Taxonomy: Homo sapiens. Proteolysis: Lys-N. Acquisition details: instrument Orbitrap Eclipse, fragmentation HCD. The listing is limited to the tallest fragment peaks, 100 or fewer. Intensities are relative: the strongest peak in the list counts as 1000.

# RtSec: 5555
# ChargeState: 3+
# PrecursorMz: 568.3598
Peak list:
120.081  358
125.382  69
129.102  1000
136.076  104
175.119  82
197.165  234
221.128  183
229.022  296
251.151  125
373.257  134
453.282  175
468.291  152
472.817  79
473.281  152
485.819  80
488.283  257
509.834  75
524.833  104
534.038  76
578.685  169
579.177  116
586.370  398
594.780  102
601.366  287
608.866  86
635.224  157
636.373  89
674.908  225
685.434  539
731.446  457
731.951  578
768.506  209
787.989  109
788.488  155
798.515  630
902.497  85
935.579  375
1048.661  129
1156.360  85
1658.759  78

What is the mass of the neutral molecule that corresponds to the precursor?
Result 1702.058 Da; calc: (m/z − 1.00728) × 3.

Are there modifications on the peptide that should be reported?
The answer is no.

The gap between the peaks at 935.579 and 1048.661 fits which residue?
The separation is 113.082, consistent with leucine or isoleucine (L/I) at residue mass 113.084.

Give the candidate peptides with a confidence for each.
KILGGSVLHLVLALRGG (99%)

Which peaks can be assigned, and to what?
y5 at 473.281 | y6 at 586.370 | y7 at 685.434 | y8 at 798.515 | y9 at 935.579 | y9^2+ at 468.291 | y10 at 1048.661 | y10^2+ at 524.833 | y14^2+ at 674.908 | y15^2+ at 731.446 | y16^2+ at 787.989 | b8 at 768.506 | b9^2+ at 453.282 | int. LH at 251.151 | y15^2+ isotope at 731.951 | y16^2+ isotope at 788.488

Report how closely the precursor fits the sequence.
Computed m/z 568.3612, giving -2.5 ppm error.

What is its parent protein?
Ubiquitin-like protein NEDD8 (NEDD8, Q15843), residues 60 to 76.

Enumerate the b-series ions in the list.
b8 and b9.